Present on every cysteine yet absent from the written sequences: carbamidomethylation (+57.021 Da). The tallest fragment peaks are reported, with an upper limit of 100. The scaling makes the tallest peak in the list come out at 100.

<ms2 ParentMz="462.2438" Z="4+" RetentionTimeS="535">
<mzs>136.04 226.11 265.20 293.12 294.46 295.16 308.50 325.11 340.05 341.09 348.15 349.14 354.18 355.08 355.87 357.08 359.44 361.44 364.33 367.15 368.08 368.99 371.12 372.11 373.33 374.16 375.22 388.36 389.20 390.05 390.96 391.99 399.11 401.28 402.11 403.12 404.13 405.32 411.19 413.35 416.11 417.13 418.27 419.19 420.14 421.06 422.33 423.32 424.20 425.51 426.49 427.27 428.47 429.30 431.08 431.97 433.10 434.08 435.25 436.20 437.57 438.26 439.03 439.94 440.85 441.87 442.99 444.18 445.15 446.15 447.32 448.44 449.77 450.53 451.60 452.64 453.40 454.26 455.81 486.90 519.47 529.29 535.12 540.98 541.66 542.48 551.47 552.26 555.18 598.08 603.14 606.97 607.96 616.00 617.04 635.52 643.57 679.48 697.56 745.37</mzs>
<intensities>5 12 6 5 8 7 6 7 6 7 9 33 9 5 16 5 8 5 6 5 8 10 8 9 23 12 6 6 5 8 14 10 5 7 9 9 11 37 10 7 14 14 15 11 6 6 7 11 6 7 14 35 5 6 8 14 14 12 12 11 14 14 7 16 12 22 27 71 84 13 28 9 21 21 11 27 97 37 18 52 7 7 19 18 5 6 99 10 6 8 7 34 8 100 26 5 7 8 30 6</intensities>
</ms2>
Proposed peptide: KPQVYEEYVRPYFK
Match probability: 0.99
Competing matches: nothing close
Precursor error: -0.0 ppm
Intensity explained: 30%
Bond coverage: 7 of 13
Species: Drosophila melanogaster
Measured neutral mass: 1844.946 Da
Peak identities:
| m/z | ion |
|---|---|
| 616.00 | y9++ |
| 551.47 | y8++ |
| 453.40 | b4 |
| 486.90 | y7++ |
| 454.26 | b4 isotope |
| 697.56 | y10++ |
| 373.33 | b6++ |
| 355.87 | y5++ |
| 226.11 | b2 |
| 354.18 | b3 |
| 745.37 | b6 |
| 136.04 | imm Y |

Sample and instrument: The biological source of the sample is Drosophila melanogaster. Proteolysis: trypsin. The fragment scans are low resolution (about ±0.5 m/z).